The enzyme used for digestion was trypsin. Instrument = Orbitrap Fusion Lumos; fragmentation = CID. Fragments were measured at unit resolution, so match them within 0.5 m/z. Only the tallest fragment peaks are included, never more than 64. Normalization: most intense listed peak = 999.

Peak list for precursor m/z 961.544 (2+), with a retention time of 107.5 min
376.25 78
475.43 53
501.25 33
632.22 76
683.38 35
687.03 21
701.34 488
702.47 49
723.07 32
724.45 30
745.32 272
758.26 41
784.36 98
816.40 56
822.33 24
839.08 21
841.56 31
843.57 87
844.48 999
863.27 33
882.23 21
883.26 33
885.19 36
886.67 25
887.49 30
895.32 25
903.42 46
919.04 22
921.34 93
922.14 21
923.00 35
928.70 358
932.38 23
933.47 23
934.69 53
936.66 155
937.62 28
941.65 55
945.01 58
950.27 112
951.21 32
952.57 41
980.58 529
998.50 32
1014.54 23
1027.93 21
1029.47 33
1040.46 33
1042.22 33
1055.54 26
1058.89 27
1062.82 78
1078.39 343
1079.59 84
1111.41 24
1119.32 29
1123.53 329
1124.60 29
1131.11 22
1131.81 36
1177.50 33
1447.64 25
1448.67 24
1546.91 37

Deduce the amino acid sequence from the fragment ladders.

In neutral form, the 2+ precursor at m/z 961.544 has a mass of 1921.073 Da.

With water plus a proton (19.018) as the starting point, the y ladder from the C-terminus reads:
y1 376.25: +357.23 = K(+229.16)
y2 475.43: +99.18 = V
y4 701.34: +225.91 = a gap that could be E + P, or L/I + L/I
y? 882.23: +180.89 = a gap, not read here
y? 1078.39: +196.16 = a gap that could be P + V
y? 1177.50: +99.11 = V
Step from the final y ion to the whole peptide (MH+): 744.58 = a gap, not read here

b series, read from the N-terminus, starting from a proton (1.007):
b? 501.25: +500.24 = a gap that could be D + R, after taking off the terminal +229.16
b? 632.22: +130.97 = M
b? 745.32: +113.10 = L/I
b? 844.48: +99.16 = V
b? 941.65: +97.17 = P
b? 1040.46: +98.81 = V
b? 1447.64: +407.18 = a gap, not read here
b? 1546.91: +99.27 = V
Remainder from the last b ion to MH+ minus water: 357.16 = K(+229.16)

From these steps alone: {500.24}MLVPV{180.89}{225.91}VK[TMT6plex]. Leu and Ile weigh the same, so both are written L.

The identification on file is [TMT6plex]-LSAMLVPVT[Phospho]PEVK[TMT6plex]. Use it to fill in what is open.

The gap of 500.24 is [TMT6plex]-LSA, calculated 500.316.
The gap of 180.89 is T[Phospho], calculated 181.014.
The gap of 225.91 is PE, calculated 226.095.
Peptide mass: 1921.077 Da (calculated).

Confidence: 99%
Peak identities:
376.25 → y1
475.43 → y2
701.34 → y4
882.23 → y5
1078.39 → y7
1177.50 → y8
501.25 → b3
632.22 → b4
745.32 → b5
844.48 → b6
941.65 → b7
1040.46 → b8
1447.64 → b11
1546.91 → b12
683.38 → y4-H2O
784.36 → y5-H3PO4
980.58 → y7-H3PO4
1123.53 → b9-H3PO4
952.57 → prec-H2O 2+
702.47 → y4 M+1
1124.60 → b9-H3PO4 M+1